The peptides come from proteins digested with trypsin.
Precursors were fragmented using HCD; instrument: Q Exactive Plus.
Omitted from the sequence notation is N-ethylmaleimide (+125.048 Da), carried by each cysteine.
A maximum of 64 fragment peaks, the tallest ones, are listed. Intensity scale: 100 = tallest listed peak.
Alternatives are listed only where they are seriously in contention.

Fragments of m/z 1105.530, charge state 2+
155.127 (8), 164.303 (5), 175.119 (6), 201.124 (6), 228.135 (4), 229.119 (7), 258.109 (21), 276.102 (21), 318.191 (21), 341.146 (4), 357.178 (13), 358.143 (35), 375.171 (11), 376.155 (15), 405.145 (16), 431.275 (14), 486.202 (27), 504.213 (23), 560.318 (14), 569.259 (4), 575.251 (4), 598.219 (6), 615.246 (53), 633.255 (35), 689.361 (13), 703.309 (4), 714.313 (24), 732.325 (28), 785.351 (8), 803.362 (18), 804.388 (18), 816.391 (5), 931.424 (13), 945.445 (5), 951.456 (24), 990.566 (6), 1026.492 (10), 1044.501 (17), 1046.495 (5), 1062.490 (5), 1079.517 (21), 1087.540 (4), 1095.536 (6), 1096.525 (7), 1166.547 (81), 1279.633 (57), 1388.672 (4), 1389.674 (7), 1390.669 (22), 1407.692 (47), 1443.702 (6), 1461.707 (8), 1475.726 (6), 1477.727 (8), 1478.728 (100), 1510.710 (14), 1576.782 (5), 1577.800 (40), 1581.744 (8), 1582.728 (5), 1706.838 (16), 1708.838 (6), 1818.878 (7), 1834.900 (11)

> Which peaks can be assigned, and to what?
155.13 is y1, 201.12 is a2, 229.12 is b2, 258.11 is int. QE, 276.10 is int. M(+15.99)Q, 318.19 is y2, 357.18 is int. QEV, 358.14 is b3-18, 375.17 is int. VM(+15.99)Q, 376.16 is b3, 405.15 is int. M(+15.99)QE, 431.28 is y3, 486.20 is b4-18, 504.21 is b4, 560.32 is y4, 569.26 is b5-64, 615.25 is b5-18, 633.26 is b5, 689.36 is y5, 714.31 is b6-18, 732.33 is b6, 785.35 is b7-18, 803.36 is b7, 804.39 is y6, 931.42 is b8, 951.46 is y7, 1026.49 is b9-18, 1044.50 is b9, 1062.49 is y8-17, 1079.52 is y8, 1096.53 is precursor-18^2, 1166.55 is y9, 1279.63 is y10, 1389.67 is y11-18, 1390.67 is y11-17, 1407.69 is y11, 1461.71 is y12-17, 1478.73 is y12, 1577.80 is y13, 1706.84 is y14, 1834.90 is y15

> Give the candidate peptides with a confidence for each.
EVM(+15.99)QEVAQLSQFDEELYK(+8.01) - 0.99

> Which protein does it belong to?
serine--tRNA ligase (SerRS, Q9VQL1), residues 233 to 250.